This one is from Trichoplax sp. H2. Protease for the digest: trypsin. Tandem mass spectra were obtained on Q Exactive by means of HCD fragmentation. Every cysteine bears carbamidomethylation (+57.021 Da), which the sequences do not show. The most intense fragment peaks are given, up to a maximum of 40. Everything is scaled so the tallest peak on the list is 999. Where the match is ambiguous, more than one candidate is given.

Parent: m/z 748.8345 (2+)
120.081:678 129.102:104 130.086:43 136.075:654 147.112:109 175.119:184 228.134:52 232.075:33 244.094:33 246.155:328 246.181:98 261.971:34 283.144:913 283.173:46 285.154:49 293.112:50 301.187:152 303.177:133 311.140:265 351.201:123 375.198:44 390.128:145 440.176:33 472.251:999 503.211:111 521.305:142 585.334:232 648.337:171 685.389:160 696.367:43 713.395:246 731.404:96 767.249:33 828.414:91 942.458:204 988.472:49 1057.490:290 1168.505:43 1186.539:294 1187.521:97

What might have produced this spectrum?
* FYEDNDQLPEAR (prob. 99%)

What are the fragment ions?
175.12: y1 +R | 246.16: y2 +A | 375.20: y3 +E | 472.25: y4 +P | 585.33: y5 +L | 713.40: y6 +Q | 828.41: y7 +D | 942.46: y8 +N | 1057.49: y9 +D | 1186.54: y10 +E | 311.14: b2 +FY | 440.18: b3 +E | 696.37: y6-NH3 | 1168.51: y10-H2O | 767.25: b6-NH3 | 283.14: a2 | 244.09: int. DQ | 293.11: int. YE | 120.08: immonium F | 136.08: immonium Y